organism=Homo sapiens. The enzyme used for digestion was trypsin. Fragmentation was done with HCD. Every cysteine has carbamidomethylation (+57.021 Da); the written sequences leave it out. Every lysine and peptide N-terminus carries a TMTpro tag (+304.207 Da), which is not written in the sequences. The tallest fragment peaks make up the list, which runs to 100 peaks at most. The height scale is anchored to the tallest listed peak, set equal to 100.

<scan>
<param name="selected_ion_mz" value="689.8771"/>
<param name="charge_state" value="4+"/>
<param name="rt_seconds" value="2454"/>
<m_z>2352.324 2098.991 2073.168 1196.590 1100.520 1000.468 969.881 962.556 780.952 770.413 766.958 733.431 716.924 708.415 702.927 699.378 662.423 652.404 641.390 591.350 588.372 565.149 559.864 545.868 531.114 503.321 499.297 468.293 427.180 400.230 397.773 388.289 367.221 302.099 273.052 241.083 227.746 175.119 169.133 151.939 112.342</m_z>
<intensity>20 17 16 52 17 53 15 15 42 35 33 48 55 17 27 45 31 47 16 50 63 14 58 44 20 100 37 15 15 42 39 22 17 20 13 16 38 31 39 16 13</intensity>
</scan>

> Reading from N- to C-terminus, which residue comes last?
Arginine, i.e. R.

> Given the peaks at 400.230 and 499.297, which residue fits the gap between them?
The residue matching the gap of 99.067 is valine (V), residue mass 99.068.

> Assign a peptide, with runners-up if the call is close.
GKPNIGQEQPVDDAAEVPQR (confidence 0.99)

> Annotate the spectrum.
y1 175.119, int DDA 302.099, b2++ 397.773, y3 400.230, int PVDD 427.180, y4 499.297, b4++ 503.321, b5++ 559.864, b6++ 588.372, b7++ 652.404, y6 699.378, b8-NH3++ 708.415, b8++ 716.924, y7 770.413, b9++ 780.952, y9 1000.468, y11 1196.590

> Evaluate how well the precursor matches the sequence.
By calculation the m/z is 689.8760, which means an error of +1.6 ppm.

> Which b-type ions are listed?
b2, b4, b5, b6, b7, b8 and b9.

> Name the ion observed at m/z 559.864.
m/z 559.864: b5++, the first 5 residues (GKPNI), charge 2+.

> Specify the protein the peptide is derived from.
Protein OS-9 (OS9, Q13438), residues 379 to 398.